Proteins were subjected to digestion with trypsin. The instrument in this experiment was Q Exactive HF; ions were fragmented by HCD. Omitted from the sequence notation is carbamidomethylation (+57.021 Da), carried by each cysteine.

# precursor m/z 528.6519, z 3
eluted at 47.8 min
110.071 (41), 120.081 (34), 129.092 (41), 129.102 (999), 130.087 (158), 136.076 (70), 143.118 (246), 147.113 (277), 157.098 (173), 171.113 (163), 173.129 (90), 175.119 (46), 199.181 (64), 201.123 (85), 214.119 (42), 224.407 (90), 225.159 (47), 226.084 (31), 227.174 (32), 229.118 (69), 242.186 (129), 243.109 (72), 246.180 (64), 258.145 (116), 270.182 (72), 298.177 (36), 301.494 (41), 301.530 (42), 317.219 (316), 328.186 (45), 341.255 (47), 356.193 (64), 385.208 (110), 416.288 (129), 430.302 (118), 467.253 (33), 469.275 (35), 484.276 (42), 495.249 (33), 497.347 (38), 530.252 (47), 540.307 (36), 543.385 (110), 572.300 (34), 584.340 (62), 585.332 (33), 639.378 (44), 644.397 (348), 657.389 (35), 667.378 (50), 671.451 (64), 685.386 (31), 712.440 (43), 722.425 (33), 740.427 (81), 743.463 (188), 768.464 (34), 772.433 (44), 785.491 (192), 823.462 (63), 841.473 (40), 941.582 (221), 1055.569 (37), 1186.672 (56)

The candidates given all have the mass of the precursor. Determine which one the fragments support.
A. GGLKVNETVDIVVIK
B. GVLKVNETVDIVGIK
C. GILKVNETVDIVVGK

Selected: B, GVLKVNETVDIVGIK.

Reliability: confident, 99%
Peak labels: y1 147.113 | y3 317.219 | y4 416.288 | y6 644.397 | y7 743.463 | y11 1186.672 | b2 157.098 | b3 270.182 | b5 497.347 | b7 740.427 | b8 841.473 | b10 1055.569 | y1-NH3 130.087 | y11-NH3 2+ 585.332 | b7-H2O 722.425 | b8-H2O 823.462 | a2 129.102 | a3 242.186 | a7 712.440 | GI-CO internal 143.118 | GI internal 171.113 | TV-CO internal 173.129 | TV internal 201.123 | VN internal 214.119 | DI internal 229.118 | VDI internal 328.186 | VLK internal 341.255 | DIVG internal 385.208